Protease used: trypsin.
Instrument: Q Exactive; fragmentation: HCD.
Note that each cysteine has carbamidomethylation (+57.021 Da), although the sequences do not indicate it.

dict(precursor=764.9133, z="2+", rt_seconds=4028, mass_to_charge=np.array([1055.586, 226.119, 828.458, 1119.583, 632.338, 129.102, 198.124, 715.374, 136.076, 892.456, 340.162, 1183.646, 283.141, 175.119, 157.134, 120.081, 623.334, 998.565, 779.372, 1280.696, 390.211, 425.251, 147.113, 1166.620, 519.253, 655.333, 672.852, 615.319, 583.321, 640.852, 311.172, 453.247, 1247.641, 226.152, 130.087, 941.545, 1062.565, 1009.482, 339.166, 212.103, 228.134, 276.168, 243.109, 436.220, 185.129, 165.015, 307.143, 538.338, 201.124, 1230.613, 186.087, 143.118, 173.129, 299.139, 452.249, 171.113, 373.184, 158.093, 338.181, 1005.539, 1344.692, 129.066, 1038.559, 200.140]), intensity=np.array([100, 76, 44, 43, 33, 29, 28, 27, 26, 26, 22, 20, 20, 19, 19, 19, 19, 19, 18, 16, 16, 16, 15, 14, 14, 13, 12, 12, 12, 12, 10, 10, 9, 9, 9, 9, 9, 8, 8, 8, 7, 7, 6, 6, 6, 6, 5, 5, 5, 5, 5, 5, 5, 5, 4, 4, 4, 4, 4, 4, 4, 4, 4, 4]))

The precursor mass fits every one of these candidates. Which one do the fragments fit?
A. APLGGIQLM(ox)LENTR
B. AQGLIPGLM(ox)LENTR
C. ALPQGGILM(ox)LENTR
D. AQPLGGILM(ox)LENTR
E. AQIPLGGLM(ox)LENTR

C (ALPQGGILM(ox)LENTR).

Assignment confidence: secure
Fragment ions: 157.13 a(2), 158.09 y(1)-NH3, 175.12 y(1), 185.13 b(2), 228.13 internal GGI, 243.11 internal QGG, 276.17 y(2), 283.14 internal PQG, 340.16 internal PQGG, 373.18 y(3)-NH3, 390.21 y(3), 453.25 internal PQGGI, 519.25 y(4), 632.34 y(5), 640.85 y(12)-CH4SO 2+, 672.85 y(12) 2+, 715.37 y(6)-CH4SO, 779.37 y(6), 828.46 y(7)-CH4SO, 892.46 y(7), 941.55 y(8)-CH4SO, 998.57 y(9)-CH4SO, 1005.54 y(8), 1055.59 y(10)-CH4SO, 1062.57 y(9), 1119.58 y(10), 1183.65 y(11)-CH4SO, 1230.61 y(11)-NH3, 1247.64 y(11), 1280.70 y(12)-CH4SO, 1344.69 y(12)